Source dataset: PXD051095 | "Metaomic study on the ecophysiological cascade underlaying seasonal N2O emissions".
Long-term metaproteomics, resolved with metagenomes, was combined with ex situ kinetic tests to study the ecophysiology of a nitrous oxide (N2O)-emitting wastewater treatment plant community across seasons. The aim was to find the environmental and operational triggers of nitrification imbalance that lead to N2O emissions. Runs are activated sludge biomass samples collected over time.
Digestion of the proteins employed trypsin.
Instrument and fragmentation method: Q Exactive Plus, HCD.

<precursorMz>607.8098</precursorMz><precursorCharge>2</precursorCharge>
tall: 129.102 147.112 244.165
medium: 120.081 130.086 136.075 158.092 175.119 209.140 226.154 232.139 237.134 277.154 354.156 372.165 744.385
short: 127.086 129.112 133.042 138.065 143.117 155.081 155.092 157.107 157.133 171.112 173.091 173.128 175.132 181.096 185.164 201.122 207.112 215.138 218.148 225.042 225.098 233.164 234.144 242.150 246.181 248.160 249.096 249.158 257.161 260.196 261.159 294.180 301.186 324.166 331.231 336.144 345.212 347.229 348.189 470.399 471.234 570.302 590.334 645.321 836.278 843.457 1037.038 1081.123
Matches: {"FSHVVANDTPK": "near certain"}
Mods: none; Calculated mass: 1213.6091 Da; Precursor error: -3.4 ppm; Matched intensity: 49%; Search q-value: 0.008; Neutral mass: 1213.605 Da
Peak assignments: 120.081 immonium F, 129.102 y1-H2O, 130.086 y1-NH3, 147.112 y1, 207.112 a2, 226.154 y2-H2O, 244.165 y2, 324.166 internal SHV, 345.212 y3, 354.156 b3-H2O, 372.165 b3, 471.234 b4, 570.302 b5, 645.321 y6, 744.385 y7, 843.457 y8